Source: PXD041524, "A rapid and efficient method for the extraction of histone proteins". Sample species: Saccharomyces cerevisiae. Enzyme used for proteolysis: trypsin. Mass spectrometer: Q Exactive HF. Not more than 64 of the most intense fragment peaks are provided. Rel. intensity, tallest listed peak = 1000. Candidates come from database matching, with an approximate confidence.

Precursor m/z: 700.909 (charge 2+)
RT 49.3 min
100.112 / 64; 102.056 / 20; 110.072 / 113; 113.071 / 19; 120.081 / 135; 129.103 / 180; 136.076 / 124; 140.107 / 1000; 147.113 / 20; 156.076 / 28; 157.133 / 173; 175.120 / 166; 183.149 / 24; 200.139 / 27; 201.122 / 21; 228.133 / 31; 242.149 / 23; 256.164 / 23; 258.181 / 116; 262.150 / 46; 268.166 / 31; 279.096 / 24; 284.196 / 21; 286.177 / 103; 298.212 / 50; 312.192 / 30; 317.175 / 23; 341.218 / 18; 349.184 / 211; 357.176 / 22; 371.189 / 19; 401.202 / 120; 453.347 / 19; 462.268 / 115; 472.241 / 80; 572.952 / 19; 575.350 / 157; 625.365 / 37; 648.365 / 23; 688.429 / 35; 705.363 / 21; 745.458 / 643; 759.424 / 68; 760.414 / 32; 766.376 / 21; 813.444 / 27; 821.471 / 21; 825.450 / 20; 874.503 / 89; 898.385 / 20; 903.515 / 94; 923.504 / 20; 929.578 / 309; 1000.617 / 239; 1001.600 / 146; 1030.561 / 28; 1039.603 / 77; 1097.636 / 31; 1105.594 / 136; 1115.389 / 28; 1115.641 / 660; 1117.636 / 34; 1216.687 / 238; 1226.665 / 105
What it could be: {"K[+56.0262]TDAK[+56.0262]GLLISSR": "85%", "[+56.0262]-KTDAK[+56.0262]GLLISSR": "5%"}
These differ only in where the modification sits.
Molecular formula: C61H109N17O20
Theoretical neutral mass: 1399.8035 Da
Matched intensity: 54%
Protein match: U3 small nucleolar RNA-associated protein 11 (UTP11, P34247)
Order not fixed by the main ion series: none
Annotated peaks, taking the likeliest candidate: 175.12 = y1; 262.15 = y2; 349.18 = y3; 462.27 = y4; 575.35 = y5; 688.43 = y6; 745.46 = y7; 929.58 = y8; 1000.62 = y9; 1115.64 = y10; 1216.69 = y11; 286.18 = b2; 401.20 = b3; 472.24 = b4; 1097.64 = y10-H2O; 268.17 = b2-H2O; 157.13 = a1; 258.18 = a2; 201.12 = int IS; 242.15 = int K[+56.0262]G; 256.16 = int AK[+56.0262]; 284.20 = int GLL